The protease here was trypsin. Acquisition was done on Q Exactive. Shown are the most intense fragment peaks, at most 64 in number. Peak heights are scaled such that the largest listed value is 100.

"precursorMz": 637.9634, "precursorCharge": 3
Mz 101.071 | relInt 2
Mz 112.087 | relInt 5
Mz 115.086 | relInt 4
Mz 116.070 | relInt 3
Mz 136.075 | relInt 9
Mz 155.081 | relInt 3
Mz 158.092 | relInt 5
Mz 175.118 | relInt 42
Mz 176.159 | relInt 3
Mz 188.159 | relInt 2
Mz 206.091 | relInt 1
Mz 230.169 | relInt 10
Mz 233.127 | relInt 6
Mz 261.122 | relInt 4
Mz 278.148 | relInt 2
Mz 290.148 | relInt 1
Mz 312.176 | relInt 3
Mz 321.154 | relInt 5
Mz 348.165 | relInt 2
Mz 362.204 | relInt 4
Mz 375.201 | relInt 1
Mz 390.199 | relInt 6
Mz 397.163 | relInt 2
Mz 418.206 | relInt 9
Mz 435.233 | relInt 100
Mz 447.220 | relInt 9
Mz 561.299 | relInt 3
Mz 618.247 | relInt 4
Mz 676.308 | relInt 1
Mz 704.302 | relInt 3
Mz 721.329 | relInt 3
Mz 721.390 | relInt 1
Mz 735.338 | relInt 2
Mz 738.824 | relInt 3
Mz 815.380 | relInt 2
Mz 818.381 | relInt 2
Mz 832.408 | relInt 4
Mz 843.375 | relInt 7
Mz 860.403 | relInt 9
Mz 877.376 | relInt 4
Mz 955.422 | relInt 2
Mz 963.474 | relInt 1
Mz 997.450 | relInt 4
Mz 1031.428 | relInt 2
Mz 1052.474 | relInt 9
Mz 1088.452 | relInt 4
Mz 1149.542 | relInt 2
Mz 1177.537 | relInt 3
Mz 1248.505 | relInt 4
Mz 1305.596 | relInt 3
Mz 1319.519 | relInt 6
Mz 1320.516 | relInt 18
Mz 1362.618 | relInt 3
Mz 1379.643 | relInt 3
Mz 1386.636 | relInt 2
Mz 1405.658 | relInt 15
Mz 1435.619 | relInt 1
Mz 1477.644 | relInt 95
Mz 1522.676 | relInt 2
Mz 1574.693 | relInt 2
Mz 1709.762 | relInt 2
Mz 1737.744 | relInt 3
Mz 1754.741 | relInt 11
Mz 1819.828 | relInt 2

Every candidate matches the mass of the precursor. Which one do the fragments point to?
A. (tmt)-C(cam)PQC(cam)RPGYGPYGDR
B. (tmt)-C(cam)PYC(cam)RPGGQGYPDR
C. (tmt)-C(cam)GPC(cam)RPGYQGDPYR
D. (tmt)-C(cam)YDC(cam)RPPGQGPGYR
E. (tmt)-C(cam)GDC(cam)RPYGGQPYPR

The answer is C, (tmt)-C(cam)GPC(cam)RPGYQGDPYR. For the b and y ions, the match counts are 6 for A, 9 for B, 16 for C, 5 for D and 7 for E.

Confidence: high
Fragment assignments:
m/z 101.07: Imm-Q
m/z 112.09: Imm-R-NH3
m/z 136.08: Imm-Y
m/z 155.08: GP internal
m/z 158.09: y1-NH3
m/z 175.12: y1
m/z 230.17: whole tag
m/z 233.13: PY-CO internal
m/z 261.12: PY internal
m/z 321.15: y2-NH3
m/z 362.20: a1
m/z 390.20: b1
m/z 418.21: y3-NH3
m/z 435.23: y3
m/z 447.22: b2
m/z 618.25: PGYQGD internal
m/z 676.31: a4
m/z 704.30: b4
m/z 735.34: y6
m/z 832.41: a5
m/z 843.38: b5-NH3
m/z 860.40: b5
m/z 955.42: y8
m/z 997.45: b7-NH3
m/z 1052.47: y9
m/z 1149.54: a8
m/z 1177.54: b8
m/z 1305.60: b9
m/z 1362.62: b10
m/z 1477.64: b11
m/z 1522.68: y13
m/z 1574.69: b12
m/z 1709.76: a13
m/z 1737.74: b13